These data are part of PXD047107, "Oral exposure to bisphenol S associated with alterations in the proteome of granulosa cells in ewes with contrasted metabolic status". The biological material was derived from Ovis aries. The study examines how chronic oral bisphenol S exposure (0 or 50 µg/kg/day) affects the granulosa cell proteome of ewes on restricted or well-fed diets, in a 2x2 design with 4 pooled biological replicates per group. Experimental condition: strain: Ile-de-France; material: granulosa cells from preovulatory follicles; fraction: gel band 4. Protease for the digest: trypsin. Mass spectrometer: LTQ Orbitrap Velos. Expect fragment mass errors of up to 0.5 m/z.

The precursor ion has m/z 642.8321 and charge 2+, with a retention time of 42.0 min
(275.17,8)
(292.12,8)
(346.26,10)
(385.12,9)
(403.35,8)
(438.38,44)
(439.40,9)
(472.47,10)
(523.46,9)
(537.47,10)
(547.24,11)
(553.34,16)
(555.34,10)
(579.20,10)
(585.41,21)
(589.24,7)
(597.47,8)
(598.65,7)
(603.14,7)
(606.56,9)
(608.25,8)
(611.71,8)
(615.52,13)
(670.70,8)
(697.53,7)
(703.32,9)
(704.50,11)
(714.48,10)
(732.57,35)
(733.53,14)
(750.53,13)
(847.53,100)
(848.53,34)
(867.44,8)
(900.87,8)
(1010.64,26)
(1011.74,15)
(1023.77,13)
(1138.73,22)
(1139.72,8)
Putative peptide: LRDSLFN[Deamidated]YQK
Confidence: firm, 99%
Runners-up: -
Modified residues: deamidation on N7; Formula: C58H89N15O18; Theoretical neutral mass: 1283.6510 Da; Share of listed intensity explained: 64%; Backbone bonds with an ion: 6 of 9; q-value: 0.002; Measured neutral mass: 1283.650 Da; Residues whose order the peaks leave open: L1-S4
Explained peaks: 275.17 (y2), 438.38 (y3), 439.40 (y3 iso1), 472.47 (b4), 553.34 (y4), 585.41 (b5), 704.50 (a6), 714.48 (b6-H2O), 732.57 (b6), 733.53 (b6 iso1), 847.53 (b7), 848.53 (b7 iso1), 1010.64 (b8), 1011.74 (b8 iso1), 1138.73 (b9), 1139.72 (b9 iso1)